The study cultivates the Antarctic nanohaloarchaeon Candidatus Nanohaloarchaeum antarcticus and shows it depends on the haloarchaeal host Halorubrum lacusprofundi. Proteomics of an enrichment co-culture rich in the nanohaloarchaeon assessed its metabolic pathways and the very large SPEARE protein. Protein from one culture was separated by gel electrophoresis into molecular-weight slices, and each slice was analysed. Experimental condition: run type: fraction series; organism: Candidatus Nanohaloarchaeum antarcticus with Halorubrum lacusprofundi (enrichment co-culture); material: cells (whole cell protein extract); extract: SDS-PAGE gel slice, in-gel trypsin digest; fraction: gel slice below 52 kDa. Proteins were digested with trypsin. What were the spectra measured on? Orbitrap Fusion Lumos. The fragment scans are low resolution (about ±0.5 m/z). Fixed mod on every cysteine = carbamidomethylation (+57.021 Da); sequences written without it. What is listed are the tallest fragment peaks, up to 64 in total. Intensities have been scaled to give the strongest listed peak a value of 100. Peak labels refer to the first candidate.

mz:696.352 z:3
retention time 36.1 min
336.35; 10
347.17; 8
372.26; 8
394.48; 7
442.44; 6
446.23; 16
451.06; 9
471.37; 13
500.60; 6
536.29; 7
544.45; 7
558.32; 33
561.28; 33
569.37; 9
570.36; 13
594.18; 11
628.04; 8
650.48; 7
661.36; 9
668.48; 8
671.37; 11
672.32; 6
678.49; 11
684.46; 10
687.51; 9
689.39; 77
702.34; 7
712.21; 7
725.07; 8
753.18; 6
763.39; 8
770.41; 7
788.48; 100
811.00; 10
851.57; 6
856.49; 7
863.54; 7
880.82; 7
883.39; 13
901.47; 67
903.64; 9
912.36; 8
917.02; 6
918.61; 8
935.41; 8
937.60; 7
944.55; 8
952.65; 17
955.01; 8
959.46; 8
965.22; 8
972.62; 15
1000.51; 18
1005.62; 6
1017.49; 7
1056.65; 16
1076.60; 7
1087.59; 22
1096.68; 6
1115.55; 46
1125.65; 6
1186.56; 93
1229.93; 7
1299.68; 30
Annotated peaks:
mz,ion
788.48,y7
1186.56,b11
689.39,y6
901.47,b8 or y8
1115.55,b10
558.32,b10^2
561.28,y5
1299.68,b12
1087.59,y10
1000.51,b9
446.23,y4
972.62,y9
883.39,b8-H2O
570.36,b5
471.37,b4
594.18,y11^2 or b11^2
671.37,y6-H2O or a6
372.26,b3
347.17,y3
770.41,y7-H2O
650.48,b12^2
Interpretation: YAHVVESDVDAIVQDVATR
Probability: 99%
Modifications: none | Molecular formula: C90H143N25O32 | Monoisotopic mass: 2086.0331 Da | Explained intensity: 65% | Backbone bonds with an ion: 11 of 18 | Precursor neutral mass: 2086.034 Da | Order not fixed by the main ion series: Y1-H3, E6-V9, A17-R19